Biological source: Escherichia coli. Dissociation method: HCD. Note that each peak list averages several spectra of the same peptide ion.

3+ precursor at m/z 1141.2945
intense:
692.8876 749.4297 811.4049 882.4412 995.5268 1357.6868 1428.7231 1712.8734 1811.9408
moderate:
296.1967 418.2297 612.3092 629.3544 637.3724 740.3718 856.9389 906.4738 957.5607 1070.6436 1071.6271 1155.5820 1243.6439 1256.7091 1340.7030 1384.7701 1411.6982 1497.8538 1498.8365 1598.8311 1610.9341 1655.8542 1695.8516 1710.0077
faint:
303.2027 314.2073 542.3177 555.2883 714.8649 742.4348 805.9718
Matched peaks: y3 = 303.2027; y4 = 418.2297; y5 = 555.2883; y6 = 612.3092; y7 = 740.3718; y8 = 811.4049; y9 = 882.4412; y10 = 995.5268; y12 = 1243.6439; y13 = 1357.6868; y14 = 1428.7231; y14²⁺ = 714.8649; y16 = 1598.8311; y17 = 1655.8542; y18 = 1712.8734; y18²⁺ = 856.9389; y19 = 1811.9408; y19²⁺ = 906.4738; b3 = 314.2073; b5 = 542.3177; b6 = 629.3544; b7 = 742.4348; b9 = 957.5607; b10 = 1070.6436; b12 = 1256.7091; b13 = 1384.7701; b13²⁺ = 692.8876; b14 = 1497.8538; b14²⁺ = 749.4297; b15 = 1610.9341; b15²⁺ = 805.9718; b16 = 1710.0077; y14-NH3 = 1411.6982; y18-NH3 = 1695.8516; b3-H2O = 296.1967; b14 iso1 = 1498.8365
Interpretation: LTVLDSLSKIADQLIVGGGIANTFIAAQGHDVGK
ID confidence: 0.99
Modifications: none | Chemical formula: C152H253N41O48 | Intensity explained: 94%